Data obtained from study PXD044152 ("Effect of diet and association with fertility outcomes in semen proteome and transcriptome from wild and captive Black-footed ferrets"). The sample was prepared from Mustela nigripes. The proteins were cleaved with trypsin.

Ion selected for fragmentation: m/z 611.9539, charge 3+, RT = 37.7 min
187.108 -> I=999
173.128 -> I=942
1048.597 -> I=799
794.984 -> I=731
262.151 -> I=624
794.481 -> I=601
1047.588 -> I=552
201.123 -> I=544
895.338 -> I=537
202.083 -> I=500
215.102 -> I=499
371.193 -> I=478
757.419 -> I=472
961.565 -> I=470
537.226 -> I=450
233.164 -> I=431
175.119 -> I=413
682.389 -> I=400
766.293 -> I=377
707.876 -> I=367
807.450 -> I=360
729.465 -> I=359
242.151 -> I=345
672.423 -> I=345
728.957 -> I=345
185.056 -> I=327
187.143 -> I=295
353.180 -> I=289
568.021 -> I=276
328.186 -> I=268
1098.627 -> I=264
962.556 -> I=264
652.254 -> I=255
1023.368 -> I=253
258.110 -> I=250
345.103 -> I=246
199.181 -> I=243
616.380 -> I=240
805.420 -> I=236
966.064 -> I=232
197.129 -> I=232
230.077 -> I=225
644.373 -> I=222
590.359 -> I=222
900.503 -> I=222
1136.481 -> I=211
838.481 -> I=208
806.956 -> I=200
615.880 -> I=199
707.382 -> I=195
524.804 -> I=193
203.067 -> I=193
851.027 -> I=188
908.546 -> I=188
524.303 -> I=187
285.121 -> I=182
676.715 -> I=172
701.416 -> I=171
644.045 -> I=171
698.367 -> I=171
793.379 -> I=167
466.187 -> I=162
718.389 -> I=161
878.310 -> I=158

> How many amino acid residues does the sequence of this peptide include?
Length: 15 residues.

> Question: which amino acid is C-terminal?
Arginine, R.

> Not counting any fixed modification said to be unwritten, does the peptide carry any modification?
Yes; carbamidomethylation on C13.

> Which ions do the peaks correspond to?
y(1) = 175.12 | y(3) = 466.19 | y(4) = 537.23 | y(5) = 652.25 | y(6) = 766.29 | y(7) = 895.34 | y(9) = 1136.48 | b(2) = 215.10 | b(3) = 328.19 | b(6) = 698.37 | y(7)-17 = 878.31 | a(2) = 187.11 | LQE-18 internal = 353.18 | LQE internal = 371.19

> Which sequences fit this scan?
DVILQELQENDAC[Carbamidomethyl]MR (0.99)